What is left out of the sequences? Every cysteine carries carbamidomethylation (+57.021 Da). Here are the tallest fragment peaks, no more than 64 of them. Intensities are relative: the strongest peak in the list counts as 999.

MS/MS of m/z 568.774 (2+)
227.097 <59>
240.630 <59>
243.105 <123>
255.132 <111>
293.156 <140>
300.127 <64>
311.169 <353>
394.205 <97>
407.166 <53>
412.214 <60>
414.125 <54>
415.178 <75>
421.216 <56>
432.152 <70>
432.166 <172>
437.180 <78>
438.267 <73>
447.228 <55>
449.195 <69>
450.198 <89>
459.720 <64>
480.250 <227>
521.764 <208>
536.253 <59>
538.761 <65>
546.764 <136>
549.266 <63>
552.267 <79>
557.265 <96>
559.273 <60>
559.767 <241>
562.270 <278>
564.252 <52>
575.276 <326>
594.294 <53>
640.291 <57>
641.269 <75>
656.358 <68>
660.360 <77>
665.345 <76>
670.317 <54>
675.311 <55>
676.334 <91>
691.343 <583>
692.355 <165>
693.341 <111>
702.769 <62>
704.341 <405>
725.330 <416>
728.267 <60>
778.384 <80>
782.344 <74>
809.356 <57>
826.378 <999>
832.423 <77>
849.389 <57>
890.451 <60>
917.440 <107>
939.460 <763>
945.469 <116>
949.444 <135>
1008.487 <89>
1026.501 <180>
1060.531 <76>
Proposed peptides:
- QS[Dehydrated]ITYLCNR | 85%
Elemental formula: C48H77N15O15S | Calculated monoisotopic mass: 1135.5444 Da | Matched intensity: 46% | Backbone bonds with an ion: 5 of 8 | Residues the ladder does not order: L6-R9
Explained peaks: 562.270 (y4), 725.330 (y5), 826.378 (y6), 939.460 (y7), 1008.487 (y8), 311.169 (b3), 412.214 (b4), 575.276 (b5), 432.166 (y3-NH3), 809.356 (y6-NH3), 293.156 (b3-H2O), 394.205 (b4-H2O), 557.265 (b5-H2O), 559.767 (p-H2O++), 437.180 (int YLC)

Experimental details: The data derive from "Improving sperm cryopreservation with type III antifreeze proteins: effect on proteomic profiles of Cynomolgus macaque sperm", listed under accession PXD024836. Conditions of this sample: organism: Macaca fascicularis; material: sperm. Peptides were generated by digestion with trypsin. Acquisition instrument: timsTOF Pro.